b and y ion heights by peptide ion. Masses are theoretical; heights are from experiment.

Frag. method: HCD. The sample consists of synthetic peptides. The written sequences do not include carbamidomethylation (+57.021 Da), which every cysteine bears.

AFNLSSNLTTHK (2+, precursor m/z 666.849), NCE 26
147.113 / 593 [y1],
219.113 / 2087 [b2],
284.172 / 931 [y2],
333.156 / 5601 [b3],
385.219 / 897 [y3],
444.233 / 224 [y8 2+],
446.240 / 1300 [b4],
486.267 / 1453 [y4],
500.775 / 398 [y9 2+],
533.272 / 568 [b5],
557.796 / 3853 [y10 2+],
599.351 / 427 [y5],
620.304 / 126 [b6],
631.330 / 1027 [y11 2+],
713.394 / 966 [y6],
734.347 / 118 [b7],
800.426 / 3477 [y7],
847.431 / 399 [b8],
887.458 / 10000 [y8],
948.479 / 120 [b9],
1000.542 / 3042 [y9],
1049.526 / 68 [b10],
1114.585 / 3291 [y10],
1186.585 / 173 [b11]

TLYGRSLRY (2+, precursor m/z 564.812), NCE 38
182.081 / 5752 [y1],
215.139 / 10000 [b2],
338.182 / 1417 [y2],
376.214 / 3418 [y6 2+],
451.266 / 1017 [y3],
457.746 / 1790 [y7 2+],
474.275 / 4246 [b8 2+],
514.288 / 2274 [y8 2+],
538.298 / 3611 [y4],
591.325 / 1158 [b5],
678.357 / 1289 [b6],
751.421 / 2225 [y6],
791.441 / 2273 [b7],
914.484 / 1066 [y7]

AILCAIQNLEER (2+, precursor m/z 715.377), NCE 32
175.119 / 2097 [y1],
185.128 / 8838 [b2],
298.213 / 2673 [b3],
304.162 / 2637 [y2],
394.698 / 148 [y6 2+],
433.204 / 2097 [y3],
451.241 / 151 [y7 2+],
458.243 / 1318 [b4],
529.280 / 1794 [b5],
546.288 / 1396 [y4],
566.774 / 1064 [y9 2+],
623.316 / 473 [y10 2+],
642.364 / 331 [b6],
660.331 / 4658 [y5],
788.390 / 8779 [y6],
884.466 / 360 [b8],
901.474 / 7817 [y7],
972.511 / 10000 [y8],
997.550 / 73 [b9],
1132.542 / 8926 [y9],
1245.626 / 4075 [y10],
1255.635 / 49 [b11]